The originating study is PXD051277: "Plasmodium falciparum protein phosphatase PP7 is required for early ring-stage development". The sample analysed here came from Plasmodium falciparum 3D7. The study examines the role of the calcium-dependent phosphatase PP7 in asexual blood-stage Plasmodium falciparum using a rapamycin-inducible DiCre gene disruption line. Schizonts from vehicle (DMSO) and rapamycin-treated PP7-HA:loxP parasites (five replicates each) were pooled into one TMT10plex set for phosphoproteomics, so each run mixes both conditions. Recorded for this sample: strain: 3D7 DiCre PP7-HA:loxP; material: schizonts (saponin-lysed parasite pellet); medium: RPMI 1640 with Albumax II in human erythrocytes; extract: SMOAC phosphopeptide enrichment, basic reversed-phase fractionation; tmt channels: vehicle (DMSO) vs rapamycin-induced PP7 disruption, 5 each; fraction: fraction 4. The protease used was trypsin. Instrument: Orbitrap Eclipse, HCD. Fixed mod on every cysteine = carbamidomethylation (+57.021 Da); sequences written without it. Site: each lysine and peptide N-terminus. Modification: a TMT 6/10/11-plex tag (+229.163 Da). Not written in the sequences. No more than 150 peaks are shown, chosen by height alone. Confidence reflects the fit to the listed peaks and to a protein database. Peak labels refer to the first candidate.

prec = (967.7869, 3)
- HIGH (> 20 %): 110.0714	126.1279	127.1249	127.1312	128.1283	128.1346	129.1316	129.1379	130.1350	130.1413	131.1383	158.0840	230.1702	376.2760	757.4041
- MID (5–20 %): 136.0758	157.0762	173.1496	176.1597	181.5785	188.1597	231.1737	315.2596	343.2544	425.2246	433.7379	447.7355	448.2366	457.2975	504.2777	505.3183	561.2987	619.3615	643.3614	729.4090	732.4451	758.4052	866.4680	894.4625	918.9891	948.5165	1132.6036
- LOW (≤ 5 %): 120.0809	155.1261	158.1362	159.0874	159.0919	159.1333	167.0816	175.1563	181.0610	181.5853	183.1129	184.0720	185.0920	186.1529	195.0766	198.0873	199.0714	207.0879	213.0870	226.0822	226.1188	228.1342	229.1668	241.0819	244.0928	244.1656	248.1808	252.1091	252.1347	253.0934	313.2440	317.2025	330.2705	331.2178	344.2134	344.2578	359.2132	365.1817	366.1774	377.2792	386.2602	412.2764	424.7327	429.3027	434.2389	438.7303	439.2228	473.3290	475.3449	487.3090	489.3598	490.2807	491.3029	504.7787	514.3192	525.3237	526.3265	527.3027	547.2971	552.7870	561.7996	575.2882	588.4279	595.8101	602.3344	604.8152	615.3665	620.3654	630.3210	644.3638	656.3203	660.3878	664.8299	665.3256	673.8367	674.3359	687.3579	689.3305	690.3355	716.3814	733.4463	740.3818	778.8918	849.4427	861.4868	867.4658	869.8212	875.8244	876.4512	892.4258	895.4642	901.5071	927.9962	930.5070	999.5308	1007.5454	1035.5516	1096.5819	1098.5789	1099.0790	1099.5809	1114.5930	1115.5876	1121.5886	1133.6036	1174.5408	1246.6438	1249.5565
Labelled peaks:
  376.2760 y1
  505.3183 y2
  619.3615 y3
  732.4451 y4
  861.4868 y5
  948.5165 y6
  1035.5516 y7
  1132.6036 y8
  1246.6438 y9
  343.2544 b1
  457.2975 b2
  514.3192 b3
  643.3614 b4
  757.4041 b5
  894.4625 b6
  447.7355 b6²⁺
  1007.5454 b7
  504.2777 b7²⁺
  1121.5886 b8
  561.2987 b8²⁺
  604.8152 b9²⁺
  487.3090 y2-H2O
  602.3344 y3-NH3
  930.5070 y6-H2O
  1114.5930 y8-H2O
  740.3818 b5-NH3
  876.4512 b6-H2O
  438.7303 b6-H2O²⁺
  439.2228 b6-NH3²⁺
  552.7870 b8-NH3²⁺
  595.8101 b9-H2O²⁺
  315.2596 a1
  429.3027 a2
  615.3665 a4
  729.4090 a5
  866.4680 a6
  167.0816 PS-H2O internal
  185.0920 PS internal
  226.0822 EN-H2O internal
  228.1342 LN internal
  244.0928 EN internal
  252.1091 NH internal
  110.0714 immonium H
  230.1702 tag ion
  126.1279 reporter ion
  127.1249 reporter ion
  127.1312 reporter ion
  128.1283 reporter ion
  128.1346 reporter ion
  129.1316 reporter ion
  129.1379 reporter ion
  130.1350 reporter ion
  130.1413 reporter ion
  131.1383 reporter ion
  231.1737 tag ion isotope
  344.2578 b1 isotope
  377.2792 y1 isotope
  448.2366 b6²⁺ isotope
  504.7787 b7²⁺ isotope
  561.7996 b8²⁺ isotope
  620.3654 y3 isotope
  644.3638 b4 isotope
  733.4463 y4 isotope
  758.4052 b5 isotope
  867.4658 a6 isotope
  895.4642 b6 isotope
  1115.5876 y8-H2O isotope
  1133.6036 y8 isotope
Best hit: LNGENHLNSS(ph)S(ph)INPSSELNEK (very low); else LNGENHLNS(ph)S(ph)SINPSSELNEK (very low); else LNGENHLNS(ph)SS(ph)INPSSELNEK (very low)
Same sequence; the site is what is uncertain.
Protein: Uncharacterized protein (PF3D7_1349600, A0A5K1K8Z5) | Location: 203-223 | Organism: Plasmodium falciparum